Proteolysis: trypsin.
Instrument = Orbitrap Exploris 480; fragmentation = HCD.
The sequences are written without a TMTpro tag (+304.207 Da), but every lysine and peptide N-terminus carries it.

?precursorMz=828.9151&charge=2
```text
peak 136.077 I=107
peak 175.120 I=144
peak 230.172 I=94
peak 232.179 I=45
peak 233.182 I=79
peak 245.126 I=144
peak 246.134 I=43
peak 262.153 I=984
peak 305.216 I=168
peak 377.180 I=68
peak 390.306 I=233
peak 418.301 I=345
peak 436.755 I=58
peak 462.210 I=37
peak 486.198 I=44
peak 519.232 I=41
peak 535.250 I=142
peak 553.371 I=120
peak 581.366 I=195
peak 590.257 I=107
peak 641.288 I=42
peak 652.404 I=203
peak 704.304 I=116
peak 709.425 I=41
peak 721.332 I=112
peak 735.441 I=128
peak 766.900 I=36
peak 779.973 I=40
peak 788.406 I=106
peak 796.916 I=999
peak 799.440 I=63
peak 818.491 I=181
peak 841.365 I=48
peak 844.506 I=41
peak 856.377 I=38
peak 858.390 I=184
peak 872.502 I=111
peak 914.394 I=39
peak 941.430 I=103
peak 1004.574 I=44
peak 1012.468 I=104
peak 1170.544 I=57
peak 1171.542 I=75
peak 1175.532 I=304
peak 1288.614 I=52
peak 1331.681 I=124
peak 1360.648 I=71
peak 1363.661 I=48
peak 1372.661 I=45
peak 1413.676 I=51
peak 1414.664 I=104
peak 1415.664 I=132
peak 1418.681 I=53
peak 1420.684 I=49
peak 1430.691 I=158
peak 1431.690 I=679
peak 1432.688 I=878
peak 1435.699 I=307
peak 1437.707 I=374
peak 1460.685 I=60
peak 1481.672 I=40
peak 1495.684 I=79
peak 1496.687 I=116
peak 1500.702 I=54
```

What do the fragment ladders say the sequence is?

The uncharged mass of the precursor at m/z 828.9151 (2+) is 1655.816 Da.

From the C-terminus, the y series, with water plus one proton (19.018) as its origin:
y1 175.120: +156.102 = R
y2 262.153: +87.033 = S
y3 377.180: +115.027 = D
y5 535.250: +158.070 = a gap (could be A + S, or G + T, in either order)
y6 721.332: +186.082 = W
y7 858.390: +137.058 = H
The gap from the last y ion to the whole peptide (MH+) is 798.43, which corresponds to residues left unassigned

For the b series, read from the N-terminus and start from a proton (1.007):
b1 418.301: +417.294 = L/I with the terminal +304.21
b2 581.366: +163.065 = Y
b3 652.404: +71.038 = A
b4 799.440: +147.036 = M(+15.99)

Reading, N- to C-terminus: LYAM(ox)HW[gap 158.070]DSR (unresolved stretches are given as masses). L = Leu or Ile.

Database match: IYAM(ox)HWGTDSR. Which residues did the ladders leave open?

GT weighs 158.069, for the gap of 158.070.
The peptide's calculated mass is 1655.805 Da.

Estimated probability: 99%
Assignments: Imm-Y 136.077; y1 175.120; y2-NH3 245.126; y2 262.153; intact tag 305.216; y3 377.180; a1 390.306; b1 418.301; y5 535.250; a2 553.371; b2 581.366; b3 652.404; y6-NH3 704.304; y6 721.332; b4-CH4SO 735.441; p-CH4SO++ 796.916; b4 799.440; y7-NH3 841.365; y7 858.390; b5-CH4SO 872.502; y8-CH4SO 941.430; y9-CH4SO 1012.468; y10-CH4SO 1175.532; b9-CH4SO 1331.681